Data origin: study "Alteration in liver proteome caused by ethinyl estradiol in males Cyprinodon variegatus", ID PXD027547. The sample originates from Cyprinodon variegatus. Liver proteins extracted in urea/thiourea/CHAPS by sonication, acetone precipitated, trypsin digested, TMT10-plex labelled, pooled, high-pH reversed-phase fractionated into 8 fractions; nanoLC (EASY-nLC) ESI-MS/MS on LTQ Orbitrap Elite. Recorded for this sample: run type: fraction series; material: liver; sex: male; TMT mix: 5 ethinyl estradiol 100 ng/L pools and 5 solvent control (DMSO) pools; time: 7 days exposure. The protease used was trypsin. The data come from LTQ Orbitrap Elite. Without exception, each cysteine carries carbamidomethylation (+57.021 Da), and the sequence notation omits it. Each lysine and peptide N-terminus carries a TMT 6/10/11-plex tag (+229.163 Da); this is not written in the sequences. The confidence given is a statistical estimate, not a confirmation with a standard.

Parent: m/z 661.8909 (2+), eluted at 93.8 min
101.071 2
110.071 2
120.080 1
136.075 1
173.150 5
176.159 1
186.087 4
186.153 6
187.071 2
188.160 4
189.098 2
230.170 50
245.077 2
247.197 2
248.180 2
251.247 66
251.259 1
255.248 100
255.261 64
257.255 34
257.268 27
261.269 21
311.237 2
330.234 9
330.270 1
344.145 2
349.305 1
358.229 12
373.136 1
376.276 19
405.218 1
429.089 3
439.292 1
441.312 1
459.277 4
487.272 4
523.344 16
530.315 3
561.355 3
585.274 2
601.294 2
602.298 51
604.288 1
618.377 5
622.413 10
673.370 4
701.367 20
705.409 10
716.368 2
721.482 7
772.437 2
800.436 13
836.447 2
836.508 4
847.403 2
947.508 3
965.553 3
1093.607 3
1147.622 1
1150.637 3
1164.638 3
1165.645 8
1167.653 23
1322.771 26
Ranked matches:
1. QEDVVFK - 0.99
PTMs: only the fixed ones; Theoretical neutral mass: 1321.7647 Da; Explained intensity: 38%; Backbone bonds with an ion: 6 of 6; Protein: protein-glutamine gamma-glutamyltransferase (A0A3Q2CZ39)
What each peak is: b3+ at 602.298, cleaved tag at 230.170, p+ at 1322.771, b4+ at 701.367, y1+ at 376.276, y2+ at 523.344, b5+ at 800.436, b1+ at 358.229, y3+ at 622.413, a1+ at 330.234, y4+ at 721.482, b2+ at 487.272, a2+ at 459.277, y5+ at 836.508, a4+ at 673.370, y6+ at 965.553, b6+ at 947.508, int EDV at 344.145, a5+ at 772.437, b3-NH3+ at 585.274, immonium Q at 101.071, immonium F at 120.080